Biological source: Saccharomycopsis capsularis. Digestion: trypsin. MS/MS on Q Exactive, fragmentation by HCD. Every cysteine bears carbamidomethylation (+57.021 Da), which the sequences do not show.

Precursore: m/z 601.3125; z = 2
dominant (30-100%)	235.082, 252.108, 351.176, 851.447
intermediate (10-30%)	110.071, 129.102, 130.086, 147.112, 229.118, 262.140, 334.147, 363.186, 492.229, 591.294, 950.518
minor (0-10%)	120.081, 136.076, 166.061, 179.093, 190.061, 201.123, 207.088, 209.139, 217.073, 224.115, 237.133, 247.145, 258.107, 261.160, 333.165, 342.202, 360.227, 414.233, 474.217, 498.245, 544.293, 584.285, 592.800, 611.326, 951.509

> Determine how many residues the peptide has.
Its length is 10 residues.

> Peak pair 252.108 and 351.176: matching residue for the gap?
Between the peaks lies a gap of 99.068, matching valine (V), for which the residue mass is 99.068.

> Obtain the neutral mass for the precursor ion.
Neutral mass: 1200.610 Da; formula: (m/z − 1.00728) × 2.

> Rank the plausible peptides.
- NHVFLVETDK [high]

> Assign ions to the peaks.
110.071 is H immonium; 120.081 is F immonium; 129.102 is y1-18; 130.086 is y1-17; 147.112 is y1; 201.123 is VE-28 internal; 209.139 is HV-28 internal; 224.115 is a2; 229.118 is VE internal; 235.082 is b2-17; 237.133 is HV internal; 247.145 is VF internal; 252.108 is b2; 261.160 is FL internal; 262.140 is y2; 333.165 is b3-18; 334.147 is b3-17; 342.202 is LVE internal; 351.176 is b3; 360.227 is VFL internal; 363.186 is y3; 474.217 is y4-18; 492.229 is y4; 498.245 is b4; 544.293 is y9^2+; 591.294 is y5; 592.800 is prec-17^2+; 611.326 is b5; 851.447 is y7; 950.518 is y8

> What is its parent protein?
Altered inheritance of mitochondria protein 18, mitochondrial (DASC09_036660, A0AAV5QNQ2, Saccharomycopsis crataegensis), residues 245 to 254.

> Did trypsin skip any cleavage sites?
There are none.